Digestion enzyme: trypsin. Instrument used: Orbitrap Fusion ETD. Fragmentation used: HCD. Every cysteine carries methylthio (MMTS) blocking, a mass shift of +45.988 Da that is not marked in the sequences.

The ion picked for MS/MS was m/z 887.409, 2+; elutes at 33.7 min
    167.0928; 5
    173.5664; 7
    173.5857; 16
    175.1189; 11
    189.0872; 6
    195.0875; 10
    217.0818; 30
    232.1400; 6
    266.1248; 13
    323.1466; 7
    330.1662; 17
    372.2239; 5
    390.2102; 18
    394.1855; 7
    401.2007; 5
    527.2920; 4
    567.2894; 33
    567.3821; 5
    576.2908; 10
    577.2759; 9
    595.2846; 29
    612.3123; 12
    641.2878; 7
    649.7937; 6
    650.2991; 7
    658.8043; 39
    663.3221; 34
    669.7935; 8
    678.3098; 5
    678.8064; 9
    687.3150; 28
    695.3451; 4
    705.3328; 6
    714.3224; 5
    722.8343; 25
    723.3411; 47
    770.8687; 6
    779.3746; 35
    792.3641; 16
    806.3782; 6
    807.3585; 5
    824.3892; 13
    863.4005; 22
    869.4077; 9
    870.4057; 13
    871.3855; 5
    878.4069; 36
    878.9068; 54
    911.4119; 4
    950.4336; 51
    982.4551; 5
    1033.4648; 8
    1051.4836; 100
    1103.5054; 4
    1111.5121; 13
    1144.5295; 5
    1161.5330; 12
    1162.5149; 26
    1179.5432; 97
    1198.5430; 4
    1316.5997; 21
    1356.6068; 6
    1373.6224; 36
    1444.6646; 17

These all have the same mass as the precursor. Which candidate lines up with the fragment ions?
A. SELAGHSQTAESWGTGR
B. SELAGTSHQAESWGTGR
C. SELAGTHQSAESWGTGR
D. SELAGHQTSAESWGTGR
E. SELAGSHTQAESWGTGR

The answer is D.

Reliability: confident
Peak labels:
1051.4836,y10
1179.5432,y11
878.9068,precursor-NH3++
950.4336,y9
723.3411,b7
658.8043,y12++
878.4069,precursor-H2O++
1373.6224,y13
779.3746,y15++
663.3221,y6
567.2894,a6
217.0818,b2
595.2846,b6
687.3150,y13++
1162.5149,y11-NH3
722.8343,y14++
863.4005,y8
1316.5997,y12
390.2102,y4
330.1662,b3
1444.6646,y14
792.3641,y7
266.1248,int(HQ)
1111.5121,b11
824.3892,b8
1161.5330,y11-H2O
175.1189,y1
576.2908,y5
195.0875,int(GH)
678.8064,y13-NH3++
577.2759,b6-H2O
1033.4648,y10-H2O
650.2991,y12-H2O++ M+1
323.1466,int(GHQ)
394.1855,int(AGHQ)
649.7937,y12-H2O++
189.0872,a2
1356.6068,y13-NH3
806.3782,b8-H2O
705.3328,b7-H2O
770.8687,y15-NH3++
232.1400,y2
167.0928,int(GH-CO)
982.4551,b10
678.3098,y13-H2O++
714.3224,y14-NH3++
401.2007,b4
807.3585,b8-NH3
1198.5430,b12
695.3451,a7